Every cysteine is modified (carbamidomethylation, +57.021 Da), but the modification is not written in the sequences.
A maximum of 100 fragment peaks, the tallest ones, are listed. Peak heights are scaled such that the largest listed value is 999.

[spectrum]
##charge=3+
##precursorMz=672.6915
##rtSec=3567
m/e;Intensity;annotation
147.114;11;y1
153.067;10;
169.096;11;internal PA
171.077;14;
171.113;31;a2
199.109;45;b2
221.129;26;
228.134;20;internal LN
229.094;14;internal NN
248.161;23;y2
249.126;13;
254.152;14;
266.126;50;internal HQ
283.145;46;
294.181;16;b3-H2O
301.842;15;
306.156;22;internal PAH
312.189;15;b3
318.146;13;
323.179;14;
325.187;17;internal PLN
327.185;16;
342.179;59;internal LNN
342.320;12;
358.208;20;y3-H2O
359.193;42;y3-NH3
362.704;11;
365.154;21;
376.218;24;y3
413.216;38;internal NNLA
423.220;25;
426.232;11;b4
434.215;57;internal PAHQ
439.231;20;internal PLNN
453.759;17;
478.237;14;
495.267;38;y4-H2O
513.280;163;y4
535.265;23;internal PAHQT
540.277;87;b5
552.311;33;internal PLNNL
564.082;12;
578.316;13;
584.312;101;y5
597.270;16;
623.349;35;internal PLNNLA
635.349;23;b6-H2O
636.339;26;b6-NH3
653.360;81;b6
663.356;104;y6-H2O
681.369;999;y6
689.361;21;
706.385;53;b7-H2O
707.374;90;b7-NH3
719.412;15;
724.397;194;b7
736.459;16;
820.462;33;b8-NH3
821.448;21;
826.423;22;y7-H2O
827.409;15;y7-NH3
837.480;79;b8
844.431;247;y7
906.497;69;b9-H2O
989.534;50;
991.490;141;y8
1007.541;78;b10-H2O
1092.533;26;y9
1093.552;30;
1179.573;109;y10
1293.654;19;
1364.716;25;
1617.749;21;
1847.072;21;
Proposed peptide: TPLNNLALSTFYPAHQTK
Estimated confidence: 0.95
Mods: none; Elemental formula: C92H142N24O27; Precursor mass error: +2.5 ppm; Explained intensity: 86%; Bond coverage: 16 of 17; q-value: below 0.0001; Species: Sordaria macrospora; Measured neutral mass: 2015.053 Da; Residues whose order the peaks leave open: T1-P2

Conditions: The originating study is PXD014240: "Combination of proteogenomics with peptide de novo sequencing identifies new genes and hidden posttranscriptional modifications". The sample was taken from Sordaria macrospora. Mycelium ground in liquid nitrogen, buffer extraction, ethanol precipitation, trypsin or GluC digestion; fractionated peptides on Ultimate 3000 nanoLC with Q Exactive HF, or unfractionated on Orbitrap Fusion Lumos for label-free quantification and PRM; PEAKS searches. The sample: strain: R19027 (wild type); genotype: wild type; genome: PRJNA391581; material: mycelium; time: 7 days; medium: BMM liquid medium; method: trypsin digestion, pH 8. The protease here was trypsin.